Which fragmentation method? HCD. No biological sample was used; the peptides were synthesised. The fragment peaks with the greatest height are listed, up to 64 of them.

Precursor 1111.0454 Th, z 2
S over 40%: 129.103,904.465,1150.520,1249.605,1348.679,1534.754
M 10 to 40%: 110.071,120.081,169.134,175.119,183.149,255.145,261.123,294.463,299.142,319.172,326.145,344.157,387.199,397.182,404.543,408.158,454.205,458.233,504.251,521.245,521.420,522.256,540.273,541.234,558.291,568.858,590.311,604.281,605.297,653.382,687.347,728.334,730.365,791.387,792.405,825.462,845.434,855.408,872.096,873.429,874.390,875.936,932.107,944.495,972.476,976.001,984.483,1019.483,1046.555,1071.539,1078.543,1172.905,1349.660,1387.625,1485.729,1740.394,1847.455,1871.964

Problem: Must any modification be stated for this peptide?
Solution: Negative.

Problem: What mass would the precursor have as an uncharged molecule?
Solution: It is 2220.076 Da, since (m/z − 1.00728) × 2 gives that value.

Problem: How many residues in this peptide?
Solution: 23 residues.

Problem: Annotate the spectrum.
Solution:
m/z 175.12: y(1) +R
m/z 319.17: y(3) +GS
m/z 504.25: y(6) +GGA
m/z 605.30: y(7) +T
m/z 791.39: y(8) +W
m/z 904.47: y(9) +L
m/z 1019.48: y(10) +D
m/z 1150.52: y(11) +M
m/z 1249.61: y(12) +V
m/z 1348.68: y(13) +V
m/z 1534.75: y(14) +W
m/z 344.16: b(5)
m/z 687.35: b(9)
m/z 873.43: b(10) +W
m/z 972.48: b(11) +V
m/z 1071.54: b(12) +V
m/z 326.15: b(5)-H2O
m/z 397.18: b(6)-H2O
m/z 454.21: b(7)-H2O
m/z 541.23: b(8)-H2O
m/z 855.41: b(10)-H2O
m/z 944.50: a(11)

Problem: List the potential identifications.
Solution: AGTGGAGSKWVVMDLWTGGAGSR
Match probability: 0.99

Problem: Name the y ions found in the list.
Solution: y1, y3, y6, y7, y8, y9, y10, y11, y12, y13 and y14.

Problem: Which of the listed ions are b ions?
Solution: b5, b9, b10, b11 and b12.

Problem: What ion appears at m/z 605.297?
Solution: The peak at m/z 605.297 belongs to y(7), i.e. the last 7 residues (TGGAGSR), charge 1+.

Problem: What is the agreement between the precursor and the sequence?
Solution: Against the calculated m/z of 1111.0446, the error is +0.7 ppm.